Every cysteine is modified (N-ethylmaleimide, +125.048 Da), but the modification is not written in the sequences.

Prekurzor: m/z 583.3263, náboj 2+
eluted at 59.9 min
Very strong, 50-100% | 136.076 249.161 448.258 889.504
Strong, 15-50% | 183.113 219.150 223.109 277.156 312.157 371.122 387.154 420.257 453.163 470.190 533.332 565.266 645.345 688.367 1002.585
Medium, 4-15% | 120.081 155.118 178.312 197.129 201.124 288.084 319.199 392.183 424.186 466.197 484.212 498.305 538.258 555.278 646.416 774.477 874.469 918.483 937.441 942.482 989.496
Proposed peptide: YLDQLLTTAK
How sure: near certain
Calculated mass: 1164.6390 Da
Error: -0.9 ppm
Precursor neutral mass: 1164.638 Da
Peptide ends: one end was not made by the enzyme
Matched peaks: 319.199 is y3, 533.332 is y5, 646.416 is y6, 774.477 is y7, 889.504 is y8, 1002.585 is y9, 277.156 is b2, 392.183 is b3, 201.124 is y2-NH3, 249.161 is a2, 136.076 is Y immonium

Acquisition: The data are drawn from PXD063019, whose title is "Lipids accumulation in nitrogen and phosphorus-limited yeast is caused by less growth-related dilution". Organisms in this study: Yarrowia lipolytica and Rhodotorula toruloides. Sample details: strain: IFO0880; material: cells; method: label-free data-dependent acquisition, Orbitrap Fusion Lumos. Proteins were proteolysed with trypsin. Spectra were acquired by HCD fragmentation.